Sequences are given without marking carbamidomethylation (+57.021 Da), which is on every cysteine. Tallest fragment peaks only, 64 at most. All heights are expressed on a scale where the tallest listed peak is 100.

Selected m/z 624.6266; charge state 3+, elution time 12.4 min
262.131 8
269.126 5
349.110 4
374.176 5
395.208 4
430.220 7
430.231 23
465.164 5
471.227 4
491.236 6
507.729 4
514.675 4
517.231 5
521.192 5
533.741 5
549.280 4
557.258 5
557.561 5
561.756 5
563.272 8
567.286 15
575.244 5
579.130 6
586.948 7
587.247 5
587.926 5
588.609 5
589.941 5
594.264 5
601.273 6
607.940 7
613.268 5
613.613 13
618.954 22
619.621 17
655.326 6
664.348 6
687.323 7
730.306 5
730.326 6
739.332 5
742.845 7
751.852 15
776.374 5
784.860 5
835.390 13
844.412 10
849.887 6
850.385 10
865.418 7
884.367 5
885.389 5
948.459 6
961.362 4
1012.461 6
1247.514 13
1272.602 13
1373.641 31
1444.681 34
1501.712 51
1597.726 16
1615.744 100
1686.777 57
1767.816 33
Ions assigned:
- y4, 430.231
- y5 +H, 567.286
- y6 +P, 664.348
- y8 +NS, 865.418
- y9 +M[Oxidation], 1012.461
- y10²⁺ +L, 563.272
- y11 +F, 1272.602
- y12 +T, 1373.641
- y12²⁺, 687.323
- y13 +A, 1444.681
- y14 +G, 1501.712
- y15 +N, 1615.744
- y16 +A, 1686.777
- y5-H2O, 549.280
- y9-CH4SO, 948.459
- y12-CH4SO²⁺, 655.326
- y14-NH3²⁺, 742.845
- y15-H2O, 1597.726
- y16-NH3²⁺, 835.390
- b8-NH3, 730.306
- precursor-NH3³⁺, 618.954
Proposed sequence: NAANGATFLM[Oxidation]NSPHPADK (99%)
Modifications: oxidation on M10
Elemental formula: C79H122N24O27S
Calculated monoisotopic mass: 1870.8632 Da
Mass error: -2.8 ppm
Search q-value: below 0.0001
Protein match: Pyruvate flavodoxin/ferredoxin oxidoreductase domain protein (Amuc_0799, B2UQ98)
Neutral mass: 1870.858 Da
Order taken from the database: N1-A2, N11-S12, P15-K18

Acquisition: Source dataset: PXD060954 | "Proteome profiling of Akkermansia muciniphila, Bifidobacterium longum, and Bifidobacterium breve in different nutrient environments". Species: Akkermansia muciniphila ATCC BAA-835. The proteins had been digested by trypsin. Instrument for these spectra: timsTOF Pro.